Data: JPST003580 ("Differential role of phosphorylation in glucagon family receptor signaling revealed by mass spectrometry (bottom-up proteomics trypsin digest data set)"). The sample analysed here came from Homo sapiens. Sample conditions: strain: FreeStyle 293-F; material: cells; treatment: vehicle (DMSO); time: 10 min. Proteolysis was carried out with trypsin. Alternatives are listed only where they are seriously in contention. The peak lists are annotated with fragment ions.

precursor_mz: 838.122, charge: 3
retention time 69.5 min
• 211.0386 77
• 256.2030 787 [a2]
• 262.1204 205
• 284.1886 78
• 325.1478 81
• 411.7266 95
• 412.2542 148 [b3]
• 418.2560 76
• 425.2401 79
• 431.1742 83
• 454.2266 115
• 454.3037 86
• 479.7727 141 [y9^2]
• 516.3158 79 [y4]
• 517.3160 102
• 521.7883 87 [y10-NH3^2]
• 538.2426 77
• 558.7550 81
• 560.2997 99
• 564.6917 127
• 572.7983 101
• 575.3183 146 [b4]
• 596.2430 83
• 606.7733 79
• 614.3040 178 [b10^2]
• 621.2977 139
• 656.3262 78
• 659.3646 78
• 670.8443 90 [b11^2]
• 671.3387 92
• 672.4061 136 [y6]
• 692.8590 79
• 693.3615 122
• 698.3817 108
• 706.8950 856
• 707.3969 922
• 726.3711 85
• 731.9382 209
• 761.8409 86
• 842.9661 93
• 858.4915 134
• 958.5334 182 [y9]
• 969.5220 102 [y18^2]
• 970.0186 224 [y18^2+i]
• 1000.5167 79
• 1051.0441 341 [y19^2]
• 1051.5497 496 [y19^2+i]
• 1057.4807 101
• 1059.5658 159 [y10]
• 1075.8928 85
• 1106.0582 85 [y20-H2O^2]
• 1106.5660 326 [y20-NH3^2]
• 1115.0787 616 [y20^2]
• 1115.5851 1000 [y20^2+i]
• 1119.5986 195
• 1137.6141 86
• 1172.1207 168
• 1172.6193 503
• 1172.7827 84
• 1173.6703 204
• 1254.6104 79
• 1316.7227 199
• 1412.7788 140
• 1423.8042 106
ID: [Carbamidomethyl]-LLQYSDALEHLLTTGQGVVLER [less likely]
Precursor neutral mass: 2511.344 Da